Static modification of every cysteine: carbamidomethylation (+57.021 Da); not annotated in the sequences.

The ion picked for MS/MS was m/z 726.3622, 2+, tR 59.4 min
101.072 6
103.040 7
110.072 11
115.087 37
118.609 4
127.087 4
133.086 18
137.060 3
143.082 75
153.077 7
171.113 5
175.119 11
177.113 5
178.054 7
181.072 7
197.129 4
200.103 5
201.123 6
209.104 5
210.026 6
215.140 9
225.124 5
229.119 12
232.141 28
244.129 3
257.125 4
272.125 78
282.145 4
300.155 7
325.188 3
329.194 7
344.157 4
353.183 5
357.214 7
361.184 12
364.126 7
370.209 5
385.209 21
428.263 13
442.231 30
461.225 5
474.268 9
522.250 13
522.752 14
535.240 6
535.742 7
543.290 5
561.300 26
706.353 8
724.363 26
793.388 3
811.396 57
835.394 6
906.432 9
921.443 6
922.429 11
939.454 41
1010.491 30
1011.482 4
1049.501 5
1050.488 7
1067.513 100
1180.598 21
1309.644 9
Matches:
- (+43.01)-VELGAQSYSLEGR (fairly high)
Modified residues: carbamylation on the N-terminus
Chemical formula: C61H98N18O23
Calculated monoisotopic mass: 1450.7052 Da
Share of listed intensity explained: 77%
Cleavages seen: 12 of 12
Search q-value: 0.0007
Source protein: Multidrug efflux system protein (acrB, A0A0S4KMK0)
Position in protein: 270-282
Peak annotations: {"immonium Q": 101.072, "a1": 115.087, "b1": 143.082, "int. LG": 171.113, "y1": 175.119, "int. AQ": 200.103, "int. SL": 201.123, "y2": 232.141, "a2": 244.129, "int. GAQ": 257.125, "b2": 272.125, "int. ELG-H2O": 282.145, "int. ELG": 300.155, "y3-NH3": 344.157, "a3": 357.214, "y3": 361.184, "int. LGAQ": 370.209, "b3": 385.209, "b4": 442.231, "y8-H2O^2": 461.225, "y4": 474.268, "y5-H2O": 543.290, "y5": 561.300, "y6-H2O": 706.353, "y6": 724.363, "y7-H2O": 793.388, "y7": 811.396, "y8-H2O": 921.443, "y8-NH3": 922.429, "y8": 939.454, "y9": 1010.491, "y10-H2O": 1049.501, "y10-NH3": 1050.488, "y10": 1067.513, "y11": 1180.598, "y12": 1309.644}

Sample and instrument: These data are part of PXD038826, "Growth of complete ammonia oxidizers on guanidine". The specimen is from Candidatus Nitrospira inopinata. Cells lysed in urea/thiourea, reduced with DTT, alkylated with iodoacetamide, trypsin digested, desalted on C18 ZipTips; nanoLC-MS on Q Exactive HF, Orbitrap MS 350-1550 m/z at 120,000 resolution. Proteolysis: trypsin. Measured on Q Exactive HF (HCD).